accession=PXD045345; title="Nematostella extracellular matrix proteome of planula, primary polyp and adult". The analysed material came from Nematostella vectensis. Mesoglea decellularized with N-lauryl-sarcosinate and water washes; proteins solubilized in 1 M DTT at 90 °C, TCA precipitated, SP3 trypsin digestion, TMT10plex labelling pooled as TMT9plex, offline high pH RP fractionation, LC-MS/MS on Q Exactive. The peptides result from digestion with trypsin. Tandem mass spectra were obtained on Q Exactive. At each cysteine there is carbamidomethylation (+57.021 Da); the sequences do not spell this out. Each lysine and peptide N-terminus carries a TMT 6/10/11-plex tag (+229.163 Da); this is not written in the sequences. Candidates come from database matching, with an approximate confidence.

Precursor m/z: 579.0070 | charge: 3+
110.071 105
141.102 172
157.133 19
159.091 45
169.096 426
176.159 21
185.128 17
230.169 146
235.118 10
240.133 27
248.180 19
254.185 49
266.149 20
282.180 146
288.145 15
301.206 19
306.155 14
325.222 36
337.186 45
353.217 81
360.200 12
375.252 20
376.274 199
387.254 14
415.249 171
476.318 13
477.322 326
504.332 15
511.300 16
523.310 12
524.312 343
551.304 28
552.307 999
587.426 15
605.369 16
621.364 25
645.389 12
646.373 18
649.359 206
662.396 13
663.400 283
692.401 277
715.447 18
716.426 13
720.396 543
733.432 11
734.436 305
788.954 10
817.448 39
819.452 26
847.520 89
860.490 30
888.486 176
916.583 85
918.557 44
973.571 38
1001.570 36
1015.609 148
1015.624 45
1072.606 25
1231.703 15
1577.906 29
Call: AGGHPAPAIAWTK - 0.99
Modified residues: only the fixed ones | Elemental formula: C75[13C]8H129N19[15N]2O19 | Monoisotopic mass: 1733.9983 Da | Bonds covered: 11 of 12 | Source protein: Cell adhesion molecule-related/down-regulated by oncogenes (V9GVF2) | Taxon: Nematostella vectensis
Assignments: y1 = 376.274; y2 = 477.322; y3 = 663.400; y4 = 734.436; y5 = 847.520; y6 = 918.557; y7 = 1015.609; b1 = 301.206; b3 = 415.249; b4 = 552.307; b5 = 649.359; b6 = 720.396; b7 = 817.448; b8 = 888.486; b9 = 1001.570; b10 = 1072.606; y3-H2O = 645.389; y3-NH3 = 646.373; y4-H2O = 716.426; a3 = 387.254; a4 = 524.312; a5 = 621.364; a6 = 692.401; a8 = 860.490; a9 = 973.571; internal-PA-CO = 141.102; internal-AI-CO = 157.133; internal-PA = 169.096; internal-AI = 185.128; internal-HP = 235.118; internal-APA = 240.133; internal-PAP = 266.149; internal-PAI = 282.180; internal-HPA = 306.155; internal-PAPA = 337.186; internal-APAI = 353.217; Imm-H = 110.071; Imm-W = 159.091; tag ion = 230.169